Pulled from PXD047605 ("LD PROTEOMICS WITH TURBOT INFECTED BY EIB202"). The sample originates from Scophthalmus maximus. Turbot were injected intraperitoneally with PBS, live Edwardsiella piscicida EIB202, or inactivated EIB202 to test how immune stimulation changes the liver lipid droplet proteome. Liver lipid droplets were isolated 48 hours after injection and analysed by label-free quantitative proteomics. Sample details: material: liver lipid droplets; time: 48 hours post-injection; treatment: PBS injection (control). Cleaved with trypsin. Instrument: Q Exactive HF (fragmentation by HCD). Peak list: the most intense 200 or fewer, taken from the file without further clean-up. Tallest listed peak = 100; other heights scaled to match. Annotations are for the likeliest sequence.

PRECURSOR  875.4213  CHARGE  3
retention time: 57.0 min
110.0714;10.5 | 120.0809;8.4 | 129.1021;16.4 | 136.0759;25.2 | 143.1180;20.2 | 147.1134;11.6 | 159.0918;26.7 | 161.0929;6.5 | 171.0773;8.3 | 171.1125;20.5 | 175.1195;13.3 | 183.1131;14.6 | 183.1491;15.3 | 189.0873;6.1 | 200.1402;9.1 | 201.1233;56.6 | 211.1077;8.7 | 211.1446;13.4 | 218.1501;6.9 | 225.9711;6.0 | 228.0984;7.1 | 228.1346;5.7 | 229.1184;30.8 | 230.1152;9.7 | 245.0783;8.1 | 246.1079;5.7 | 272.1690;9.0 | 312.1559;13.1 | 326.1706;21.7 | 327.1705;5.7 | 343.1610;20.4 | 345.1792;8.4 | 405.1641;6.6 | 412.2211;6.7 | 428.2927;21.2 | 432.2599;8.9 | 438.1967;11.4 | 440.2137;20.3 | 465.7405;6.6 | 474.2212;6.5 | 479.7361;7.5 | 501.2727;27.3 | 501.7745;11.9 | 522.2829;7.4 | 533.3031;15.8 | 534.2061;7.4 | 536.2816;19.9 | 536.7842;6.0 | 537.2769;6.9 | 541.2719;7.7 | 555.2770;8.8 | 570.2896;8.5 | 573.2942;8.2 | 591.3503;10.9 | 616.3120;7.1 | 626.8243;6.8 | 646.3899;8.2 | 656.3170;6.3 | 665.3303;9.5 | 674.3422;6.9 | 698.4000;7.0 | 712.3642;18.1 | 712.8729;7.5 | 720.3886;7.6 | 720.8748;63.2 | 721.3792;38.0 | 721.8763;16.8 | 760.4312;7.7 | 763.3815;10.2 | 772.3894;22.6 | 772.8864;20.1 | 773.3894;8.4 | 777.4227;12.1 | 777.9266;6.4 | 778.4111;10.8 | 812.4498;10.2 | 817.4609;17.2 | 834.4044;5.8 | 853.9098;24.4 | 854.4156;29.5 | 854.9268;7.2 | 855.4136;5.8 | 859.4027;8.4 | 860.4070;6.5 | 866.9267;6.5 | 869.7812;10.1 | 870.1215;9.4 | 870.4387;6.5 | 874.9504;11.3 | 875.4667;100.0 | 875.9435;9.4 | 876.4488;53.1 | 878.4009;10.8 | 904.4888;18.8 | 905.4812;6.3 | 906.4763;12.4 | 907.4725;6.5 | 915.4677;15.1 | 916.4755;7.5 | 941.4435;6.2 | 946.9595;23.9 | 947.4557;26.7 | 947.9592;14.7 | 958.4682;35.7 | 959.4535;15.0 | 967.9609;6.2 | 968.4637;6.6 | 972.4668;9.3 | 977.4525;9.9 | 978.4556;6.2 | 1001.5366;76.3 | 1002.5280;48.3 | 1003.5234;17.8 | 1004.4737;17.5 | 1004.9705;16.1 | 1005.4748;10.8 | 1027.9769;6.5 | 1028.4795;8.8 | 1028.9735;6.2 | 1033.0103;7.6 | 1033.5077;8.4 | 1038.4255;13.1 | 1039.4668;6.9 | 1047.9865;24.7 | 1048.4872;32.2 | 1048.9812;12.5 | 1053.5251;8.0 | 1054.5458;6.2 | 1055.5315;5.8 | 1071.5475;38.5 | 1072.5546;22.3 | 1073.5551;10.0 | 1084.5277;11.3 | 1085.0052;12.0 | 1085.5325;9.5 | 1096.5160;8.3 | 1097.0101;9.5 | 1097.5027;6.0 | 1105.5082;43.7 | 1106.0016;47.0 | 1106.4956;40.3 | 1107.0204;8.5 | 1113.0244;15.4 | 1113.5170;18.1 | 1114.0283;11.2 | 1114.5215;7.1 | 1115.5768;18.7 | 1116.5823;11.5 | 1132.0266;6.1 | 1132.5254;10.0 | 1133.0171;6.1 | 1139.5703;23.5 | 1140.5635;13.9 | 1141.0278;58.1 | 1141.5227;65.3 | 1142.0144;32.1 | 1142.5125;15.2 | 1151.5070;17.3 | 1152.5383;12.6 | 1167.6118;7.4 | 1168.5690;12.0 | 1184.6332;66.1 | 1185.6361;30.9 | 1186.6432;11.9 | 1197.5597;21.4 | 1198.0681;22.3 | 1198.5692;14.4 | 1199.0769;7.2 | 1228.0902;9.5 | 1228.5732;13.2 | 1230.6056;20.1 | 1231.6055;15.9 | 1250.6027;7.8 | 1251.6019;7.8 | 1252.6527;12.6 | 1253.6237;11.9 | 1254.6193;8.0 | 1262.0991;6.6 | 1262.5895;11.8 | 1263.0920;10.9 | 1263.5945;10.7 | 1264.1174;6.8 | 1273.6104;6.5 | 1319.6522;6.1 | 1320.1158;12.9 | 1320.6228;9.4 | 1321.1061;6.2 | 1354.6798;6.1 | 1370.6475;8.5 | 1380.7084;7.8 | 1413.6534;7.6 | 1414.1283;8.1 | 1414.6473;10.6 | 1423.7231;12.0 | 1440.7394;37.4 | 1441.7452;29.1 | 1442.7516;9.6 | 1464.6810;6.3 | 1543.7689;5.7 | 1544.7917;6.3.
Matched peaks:
m/z 147.1134: y1 +K
m/z 218.1501: y2 +A
m/z 428.2927: y4 +PI
m/z 591.3503: y5 +Y
m/z 720.3886: y6 +E
m/z 906.4763: y7 +W
m/z 1053.5251: y8 +M(+15.99)
m/z 1273.6104: y10 +GY
m/z 1033.0103: y17++
m/z 1113.0244: y18++ +C(+57.02)
m/z 171.1125: b2 +VA
m/z 129.1021: y1-H2O
m/z 200.1402: y2-H2O
m/z 201.1233: y2-NH3
m/z 967.9609: y16-NH3++
m/z 656.3170: b6-NH3
m/z 143.1180: a2
m/z 110.0714: H immonium
m/z 136.0759: Y immonium
m/z 159.0918: W immonium
m/z 907.4725: y7 13C
m/z 968.4637: y16-NH3++ 13C
m/z 1033.5077: y17++ 13C
m/z 1113.5170: y18++ 13C
m/z 1114.0283: y18++ 13C2
m/z 1114.5215: y18++ 13C3
Candidate: VATQC(+57.02)LQLHGGWGYM(+15.99)WEYPIAK
Reliability: 0.90
PTMs: carbamidomethylation on C5 and oxidation on M15
Molecular formula: C121H174N30O32S2
Monoisotopic mass: 2623.2352 Da
Backbone bonds with an ion: 11 of 21
Order taken from the database: V1-A2, T3-Q4, L6-W12, G13-Y14, P19-I20
Apparently also in the isolation window: EVTSGVTSTDELADSDWYYQIHSHLEYTPR, charge 4, m/z 875.65; its peaks: y1 175.1195, b2 229.1184, b5 474.2212, y4 536.2816, b6 573.2942, y5 665.3303, b7 674.3422, y6 778.4111, y7 915.4677, b10 977.4525, b11 1106.4956, y9 1139.5703, y10 1252.6527, y11 1380.7084, y12 1543.7689